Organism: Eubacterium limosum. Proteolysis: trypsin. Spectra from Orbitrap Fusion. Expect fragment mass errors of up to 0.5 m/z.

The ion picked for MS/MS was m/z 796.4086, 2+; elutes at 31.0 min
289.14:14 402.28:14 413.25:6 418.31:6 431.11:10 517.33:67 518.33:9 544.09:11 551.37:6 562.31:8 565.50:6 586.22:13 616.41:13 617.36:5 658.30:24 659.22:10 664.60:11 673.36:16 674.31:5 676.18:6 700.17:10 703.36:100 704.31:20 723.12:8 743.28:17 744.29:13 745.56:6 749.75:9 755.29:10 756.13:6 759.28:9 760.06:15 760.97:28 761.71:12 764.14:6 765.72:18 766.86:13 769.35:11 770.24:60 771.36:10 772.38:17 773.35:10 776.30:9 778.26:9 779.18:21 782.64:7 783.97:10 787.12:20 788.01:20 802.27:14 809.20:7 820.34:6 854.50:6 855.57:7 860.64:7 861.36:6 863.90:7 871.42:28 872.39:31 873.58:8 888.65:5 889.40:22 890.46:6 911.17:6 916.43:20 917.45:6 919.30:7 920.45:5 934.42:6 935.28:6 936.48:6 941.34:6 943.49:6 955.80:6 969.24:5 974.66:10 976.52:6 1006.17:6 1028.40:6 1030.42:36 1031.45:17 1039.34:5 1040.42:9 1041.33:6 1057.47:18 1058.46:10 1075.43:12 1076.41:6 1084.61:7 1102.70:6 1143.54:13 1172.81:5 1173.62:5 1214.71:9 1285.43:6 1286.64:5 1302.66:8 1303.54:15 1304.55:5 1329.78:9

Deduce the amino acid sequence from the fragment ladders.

Precursor m/z = 796.4086, charge = 2+, neutral mass = 1590.803 Da.

y series | from C-terminus | start H2O + H+ (19.018):
y2 289.14: +270.12 = possibly N + R
y3 402.28: +113.14 = L/I
y4 517.33: +115.05 = D
y5 616.41: +99.08 = V
y6 703.36: +86.95 = S
y7 802.27: +98.91 = V
y8 916.43: +114.16 = N
y9 1030.42: +113.99 = N
y10 1143.54: +113.12 = L/I
y11 1214.71: +71.17 = A
Whole peptide (MH+) minus the last y ion: 377.10 = a gap, left open

From a start of one proton (1.007), the b ions read from the N-terminal end:
b 562.31: +561.30 = a gap, left open
b 676.18: +113.87 = N
b 889.40: +213.22 = possibly G + R, or N + V
b 976.52: +87.12 = S
b 1075.43: +98.91 = V
b 1303.54: +228.11 = possibly D + L/I, or E + V, or M + P, or N + N
From: last b ion; to: whole peptide (MH+ - H2O); difference: 270.26 = possibly N + R

Partial sequence: <377.10>ALNNVSVDL<270.12>. Mass does not tell L from I, so L stands for either.

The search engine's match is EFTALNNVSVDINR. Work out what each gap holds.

Gap 377.10 -> EFT (377.159)
Gap 270.12 -> NR (270.144)
Peptide mass: 1590.800 Da (calculated).

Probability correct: 99%
Matched peaks: 703.36 y6 | 517.33 y4 | 1030.42 y9 | 872.39 b8-NH3 | 871.42 b8-H2O | 658.30 b6-H2O or y12 2+ | 889.40 b8 | 704.31 y6 M+1 | 916.43 y8 | 1057.47 b10-H2O | 1031.45 y9 M+1 | 772.38 b7-H2O | 1303.54 b12 | 802.27 y7 | 402.28 y3 | 289.14 y2 | 616.41 y5 | 1143.54 y10 | 1075.43 b10 | 431.11 b4-H2O | 518.33 y4 M+1 | 1214.71 y11 | 873.58 b8-NH3 M+1 | 562.31 b5 | 676.18 b6 | 917.45 y8 M+1 | 890.46 b8 M+1 | 976.52 b9 | 1076.41 b10 M+1 | 617.36 y5 M+1 | 1304.55 b12 M+1